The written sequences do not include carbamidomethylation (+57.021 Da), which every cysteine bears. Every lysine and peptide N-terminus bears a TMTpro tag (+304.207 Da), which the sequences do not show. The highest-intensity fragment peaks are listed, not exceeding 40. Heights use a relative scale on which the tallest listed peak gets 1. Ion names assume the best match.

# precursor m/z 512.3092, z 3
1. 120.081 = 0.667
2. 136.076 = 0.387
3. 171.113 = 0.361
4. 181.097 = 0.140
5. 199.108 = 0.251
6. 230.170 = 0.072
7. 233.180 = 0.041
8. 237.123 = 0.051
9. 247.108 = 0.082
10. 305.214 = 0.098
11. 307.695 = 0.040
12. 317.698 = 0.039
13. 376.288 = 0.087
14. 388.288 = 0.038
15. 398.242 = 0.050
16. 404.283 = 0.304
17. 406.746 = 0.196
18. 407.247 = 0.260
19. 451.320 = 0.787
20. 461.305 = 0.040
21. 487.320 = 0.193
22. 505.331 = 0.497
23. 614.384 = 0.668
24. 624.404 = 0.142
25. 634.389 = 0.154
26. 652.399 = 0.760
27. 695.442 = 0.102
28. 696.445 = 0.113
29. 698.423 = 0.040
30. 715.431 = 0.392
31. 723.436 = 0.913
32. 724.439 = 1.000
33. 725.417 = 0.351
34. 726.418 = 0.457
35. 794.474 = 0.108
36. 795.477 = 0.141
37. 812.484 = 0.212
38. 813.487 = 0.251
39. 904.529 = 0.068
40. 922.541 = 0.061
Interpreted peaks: y1+ = 451.320, y2+ = 614.384, y2++ = 307.695, y3+ = 715.431, y4+ = 812.484, y4++ = 406.746, b1+ = 404.283, b2+ = 505.331, b3+ = 652.399, b4+ = 723.436, y4-H2O+ = 794.474, b2-H2O+ = 487.320, b3-H2O+ = 634.389, a1+ = 376.288, a3+ = 624.404, a4+ = 695.442, int PT-CO = 171.113, int PT-H2O = 181.097, int PT = 199.108, Imm-F = 120.081, Imm-Y = 136.076, tag ion = 305.214
Plausible peptides:
- VTFAPTYK, probability 99%
Molecular formula: C61[13C]14H117N11[15N]4O18 | Share of listed intensity explained: 70% | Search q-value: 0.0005 | Organism: Mus musculus | Neutral mass: 1533.906 Da

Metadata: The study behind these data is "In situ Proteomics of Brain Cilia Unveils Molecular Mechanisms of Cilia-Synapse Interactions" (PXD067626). The material is from Mus musculus. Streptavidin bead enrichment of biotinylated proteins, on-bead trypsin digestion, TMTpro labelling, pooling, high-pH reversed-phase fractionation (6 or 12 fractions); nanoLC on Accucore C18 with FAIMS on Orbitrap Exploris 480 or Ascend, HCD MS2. Recorded for this sample: extract: streptavidin-enriched biotinylated proteins; fraction: fraction 10. The digestion used trypsin. The peptide ions were fragmented by HCD.